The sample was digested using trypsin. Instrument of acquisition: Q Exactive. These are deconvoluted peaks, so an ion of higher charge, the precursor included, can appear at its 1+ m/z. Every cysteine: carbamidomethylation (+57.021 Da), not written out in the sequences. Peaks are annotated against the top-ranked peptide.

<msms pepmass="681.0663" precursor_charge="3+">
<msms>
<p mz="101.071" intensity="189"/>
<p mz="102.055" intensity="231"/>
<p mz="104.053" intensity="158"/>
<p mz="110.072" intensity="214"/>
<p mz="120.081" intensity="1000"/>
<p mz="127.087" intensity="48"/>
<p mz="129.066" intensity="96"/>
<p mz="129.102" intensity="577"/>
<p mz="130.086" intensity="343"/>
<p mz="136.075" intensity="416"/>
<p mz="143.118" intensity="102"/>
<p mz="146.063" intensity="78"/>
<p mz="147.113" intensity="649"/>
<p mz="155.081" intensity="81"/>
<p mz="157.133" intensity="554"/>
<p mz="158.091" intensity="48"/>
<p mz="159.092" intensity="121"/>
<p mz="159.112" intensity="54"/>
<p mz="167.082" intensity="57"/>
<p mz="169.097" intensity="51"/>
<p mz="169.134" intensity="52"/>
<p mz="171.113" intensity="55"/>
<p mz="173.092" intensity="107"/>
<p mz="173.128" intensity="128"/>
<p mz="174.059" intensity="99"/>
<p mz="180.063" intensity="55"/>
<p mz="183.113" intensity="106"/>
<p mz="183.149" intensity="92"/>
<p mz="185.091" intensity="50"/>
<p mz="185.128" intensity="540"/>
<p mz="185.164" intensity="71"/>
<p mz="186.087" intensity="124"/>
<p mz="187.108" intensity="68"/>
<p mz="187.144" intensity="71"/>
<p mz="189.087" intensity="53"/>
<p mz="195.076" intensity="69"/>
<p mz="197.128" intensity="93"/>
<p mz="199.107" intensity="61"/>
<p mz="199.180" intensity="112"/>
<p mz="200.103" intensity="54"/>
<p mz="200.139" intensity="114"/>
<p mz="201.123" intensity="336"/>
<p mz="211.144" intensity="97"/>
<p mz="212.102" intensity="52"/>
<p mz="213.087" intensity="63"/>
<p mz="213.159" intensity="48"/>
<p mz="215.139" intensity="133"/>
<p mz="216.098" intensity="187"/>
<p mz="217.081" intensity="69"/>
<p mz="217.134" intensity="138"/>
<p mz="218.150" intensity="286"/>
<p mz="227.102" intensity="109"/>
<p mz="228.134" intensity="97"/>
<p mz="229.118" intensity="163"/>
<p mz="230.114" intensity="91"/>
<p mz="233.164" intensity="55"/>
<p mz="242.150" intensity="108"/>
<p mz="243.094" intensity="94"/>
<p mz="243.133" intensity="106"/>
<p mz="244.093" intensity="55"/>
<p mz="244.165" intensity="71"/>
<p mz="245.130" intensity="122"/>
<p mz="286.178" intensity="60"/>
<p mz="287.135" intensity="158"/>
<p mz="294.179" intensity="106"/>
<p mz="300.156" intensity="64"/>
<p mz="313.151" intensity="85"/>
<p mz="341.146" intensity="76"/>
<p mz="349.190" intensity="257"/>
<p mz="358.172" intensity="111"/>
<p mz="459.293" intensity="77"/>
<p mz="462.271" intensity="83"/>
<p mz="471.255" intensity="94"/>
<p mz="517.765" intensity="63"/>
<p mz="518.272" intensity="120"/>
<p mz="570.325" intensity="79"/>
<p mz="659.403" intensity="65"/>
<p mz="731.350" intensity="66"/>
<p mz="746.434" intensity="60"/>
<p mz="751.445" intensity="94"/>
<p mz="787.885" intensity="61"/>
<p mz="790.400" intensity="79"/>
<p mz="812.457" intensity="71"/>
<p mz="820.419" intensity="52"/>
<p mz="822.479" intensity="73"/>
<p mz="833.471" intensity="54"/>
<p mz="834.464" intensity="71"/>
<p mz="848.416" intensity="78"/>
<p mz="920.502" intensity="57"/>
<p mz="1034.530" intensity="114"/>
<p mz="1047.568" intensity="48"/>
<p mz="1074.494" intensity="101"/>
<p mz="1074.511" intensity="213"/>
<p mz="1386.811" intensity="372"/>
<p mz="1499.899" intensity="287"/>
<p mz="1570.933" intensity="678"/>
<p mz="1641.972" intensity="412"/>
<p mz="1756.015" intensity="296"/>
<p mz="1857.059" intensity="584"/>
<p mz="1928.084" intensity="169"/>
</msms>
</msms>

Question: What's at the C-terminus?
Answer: K (lysine).

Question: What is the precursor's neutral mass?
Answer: 2040.177 Da. Working: subtract the proton mass 1.00728 from the m/z, then multiply by 3.

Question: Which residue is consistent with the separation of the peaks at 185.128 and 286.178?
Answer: The gap equals 101.050 and corresponds to threonine (T), which has a residue mass of 101.048.

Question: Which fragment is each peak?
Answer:
ion	m/z
Q immonium	101.071
M immonium	104.053
y1-H2O	129.102
y1-NH3	130.086
y1	147.113
int AT-H2O	155.081
a2	157.133
int NA-CO	158.091
int AT	173.092
b2	185.128
int VL-CO	185.164
int NA	186.087
int IT-CO	187.144
int IT-H2O	197.128
y2-H2O	200.139
y2-NH3	201.123
int VL	213.159
int IT	215.139
int TN	216.098
y2	218.150
int QI	242.150
int DQ	244.093
int IM	245.130
b3	286.178
int ATN	287.135
y3	349.190
int ATNA	358.172
y4	462.271
b5	471.255
y12	1386.811
y13	1499.899
y14	1570.933
y15	1641.972
y16	1756.015
y17	1857.059
y18	1928.084

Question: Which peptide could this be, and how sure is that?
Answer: LATNAAITVLRVDQIIMAK
Estimated probability: 0.99